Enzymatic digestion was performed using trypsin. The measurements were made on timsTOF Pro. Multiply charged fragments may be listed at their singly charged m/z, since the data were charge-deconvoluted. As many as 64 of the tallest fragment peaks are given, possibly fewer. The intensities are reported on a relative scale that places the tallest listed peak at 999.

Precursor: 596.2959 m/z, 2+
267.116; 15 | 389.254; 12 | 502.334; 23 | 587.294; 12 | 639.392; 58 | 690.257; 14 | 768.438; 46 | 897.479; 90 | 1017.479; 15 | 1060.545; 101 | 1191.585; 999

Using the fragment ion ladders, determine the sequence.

Precursor record: m/z 596.2959 | charge 2+ | neutral mass 1190.577 Da.

The y-ion series, read from the C-terminus, with a start of 19.018 (water plus a proton):
y? 389.254: +370.236 = a gap (residues unknown)
y? 502.334: +113.080 = L/I
y? 639.392: +137.058 = H
y? 768.438: +129.046 = E
y? 897.479: +129.041 = E
y? 1060.545: +163.066 = Y
Whole peptide (MH+) minus the last y ion: 131.04 = M

Reading from the N-terminal end, the b series starts at a proton (1.007):
b? 690.257: +689.250 = a gap (residues unknown)
b? 1017.479: +327.222 = a gap (residues unknown)
Interval from the last b ion to the full peptide (MH+ less H2O): 156.09 = R

The complement of y 389.254 lies 214.14 from b 1017.479: perhaps L/I + T (order unknown)

Result: MYEEHL(214.14 Da)R, incomplete where a mass is shown. Leu and Ile weigh the same, so both are written L.

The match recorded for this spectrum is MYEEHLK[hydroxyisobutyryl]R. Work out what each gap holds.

Gap 214.14 -> K[hydroxyisobutyryl] (214.132)
The peptide's calculated mass is 1190.575 Da.

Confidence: probable, 90%
Fragment matches: 389.254 = y2, 502.334 = y3, 639.392 = y4, 768.438 = y5, 897.479 = y6, 1060.545 = y7, 690.257 = b5, 1017.479 = b7, 267.116 = a2, 587.294 = precursor-H2O(2+), 1191.585 = precursor